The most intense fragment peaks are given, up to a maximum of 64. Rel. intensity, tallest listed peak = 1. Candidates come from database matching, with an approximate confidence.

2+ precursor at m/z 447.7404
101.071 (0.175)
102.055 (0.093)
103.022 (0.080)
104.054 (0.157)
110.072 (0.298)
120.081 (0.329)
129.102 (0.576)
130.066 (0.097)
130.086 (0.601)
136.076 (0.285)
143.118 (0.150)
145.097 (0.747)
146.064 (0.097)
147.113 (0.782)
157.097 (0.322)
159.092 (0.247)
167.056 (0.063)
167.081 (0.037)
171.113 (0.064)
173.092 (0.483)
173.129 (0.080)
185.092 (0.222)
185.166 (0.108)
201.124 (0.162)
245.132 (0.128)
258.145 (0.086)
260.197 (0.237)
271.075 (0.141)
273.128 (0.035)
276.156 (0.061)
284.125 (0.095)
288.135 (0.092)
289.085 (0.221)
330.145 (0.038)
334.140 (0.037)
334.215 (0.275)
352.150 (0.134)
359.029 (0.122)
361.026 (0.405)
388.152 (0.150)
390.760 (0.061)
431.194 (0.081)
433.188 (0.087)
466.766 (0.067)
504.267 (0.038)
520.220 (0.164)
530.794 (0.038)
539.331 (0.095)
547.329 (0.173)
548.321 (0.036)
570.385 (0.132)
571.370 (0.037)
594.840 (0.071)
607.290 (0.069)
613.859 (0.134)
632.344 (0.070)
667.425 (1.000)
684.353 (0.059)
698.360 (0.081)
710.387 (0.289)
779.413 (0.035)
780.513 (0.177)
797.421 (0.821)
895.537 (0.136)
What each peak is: {"147.113": "y1 +K", "260.197": "y2 +L", "547.329": "y4 +TW", "710.387": "y5 +Y", "797.421": "y6 +S", "185.092": "b2 +PS", "129.102": "y1-H2O", "130.086": "y1-NH3", "779.413": "y6-H2O", "167.081": "b2-H2O", "330.145": "b3-H2O", "431.194": "b4-H2O", "157.097": "a2", "334.140": "int SYT-H2O", "352.150": "int SYT", "136.076": "imm. Y", "159.092": "imm. W"}
Suggested sequence: PSYTWLK [secure]
PTMs: none; Intensity explained: 39%; Residues whose order the peaks leave open: T4-W5

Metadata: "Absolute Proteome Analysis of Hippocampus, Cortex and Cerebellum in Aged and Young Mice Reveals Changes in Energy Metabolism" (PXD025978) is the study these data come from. Sample species: Mus musculus. Sample details: strain: C57BL/10J; extract: SDS lysate, MED FASP LysC and trypsin digest. The protease used was trypsin. The peptide ions were fragmented by HCD; the mass spectrometer was Q Exactive HF.